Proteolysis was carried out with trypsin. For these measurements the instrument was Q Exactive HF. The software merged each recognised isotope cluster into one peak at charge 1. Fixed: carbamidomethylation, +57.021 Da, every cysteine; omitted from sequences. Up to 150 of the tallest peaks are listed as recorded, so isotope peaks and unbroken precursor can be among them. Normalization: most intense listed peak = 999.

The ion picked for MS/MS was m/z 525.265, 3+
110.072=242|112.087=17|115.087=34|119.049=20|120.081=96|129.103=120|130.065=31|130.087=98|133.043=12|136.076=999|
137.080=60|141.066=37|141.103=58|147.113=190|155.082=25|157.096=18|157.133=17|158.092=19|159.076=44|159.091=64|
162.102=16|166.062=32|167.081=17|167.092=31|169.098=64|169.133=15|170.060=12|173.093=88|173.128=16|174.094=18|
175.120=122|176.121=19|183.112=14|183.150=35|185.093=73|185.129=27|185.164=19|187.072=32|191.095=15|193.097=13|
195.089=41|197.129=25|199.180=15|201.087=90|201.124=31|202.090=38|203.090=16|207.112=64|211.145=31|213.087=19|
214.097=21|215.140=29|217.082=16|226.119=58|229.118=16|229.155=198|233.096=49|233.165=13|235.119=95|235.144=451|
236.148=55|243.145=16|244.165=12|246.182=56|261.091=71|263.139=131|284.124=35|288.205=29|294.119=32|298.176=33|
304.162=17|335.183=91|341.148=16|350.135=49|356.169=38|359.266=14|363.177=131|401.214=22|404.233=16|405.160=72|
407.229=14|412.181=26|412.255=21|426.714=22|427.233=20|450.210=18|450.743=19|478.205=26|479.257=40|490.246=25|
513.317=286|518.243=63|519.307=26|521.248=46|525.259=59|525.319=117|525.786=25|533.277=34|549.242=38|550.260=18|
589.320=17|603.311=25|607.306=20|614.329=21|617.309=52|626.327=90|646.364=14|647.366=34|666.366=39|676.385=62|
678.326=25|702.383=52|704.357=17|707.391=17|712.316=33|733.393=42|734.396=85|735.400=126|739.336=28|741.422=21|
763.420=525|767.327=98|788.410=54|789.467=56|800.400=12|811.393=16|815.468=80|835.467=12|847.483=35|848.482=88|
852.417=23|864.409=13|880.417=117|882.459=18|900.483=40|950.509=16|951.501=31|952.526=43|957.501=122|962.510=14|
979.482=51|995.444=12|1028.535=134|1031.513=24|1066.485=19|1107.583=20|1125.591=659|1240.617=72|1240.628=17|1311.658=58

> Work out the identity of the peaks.
136.076: immonium Y, 1125.591: y10, 763.420: y6, 235.144: a2, 110.072: immonium H, 229.155: y2-NH3, 147.113: y1, 1028.535: y9, 363.177: PAGH internal, 263.139: b2, 957.501: y8, 129.103: y1-H2O, 130.087: y1-NH3, 120.081: immonium F, 235.119: HP internal, 185.093: DP-CO internal, 1240.617: y11, 405.160: PFC internal, 169.098: PA internal, 518.243: PFCL internal, 137.080: immonium Y 13C, 226.119: PAG internal, 141.103: PA-CO internal, 1311.658: y12, 246.182: y2, 236.148: a2 13C, 350.135: YAD internal, 159.076: AD-CO internal, 195.089: GH internal, 479.257: y8^2, 900.483: y7, 666.366: y5, 284.124: ADP internal, 187.072: AD internal, 167.092: GH-CO internal, 450.743: y7^2, 213.087: DP internal, 341.148: DPAG internal, 359.266: y3, 133.043: immonium C(cam)

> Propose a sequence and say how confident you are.
VYADPAGHPFCLVK
Certainty: near certain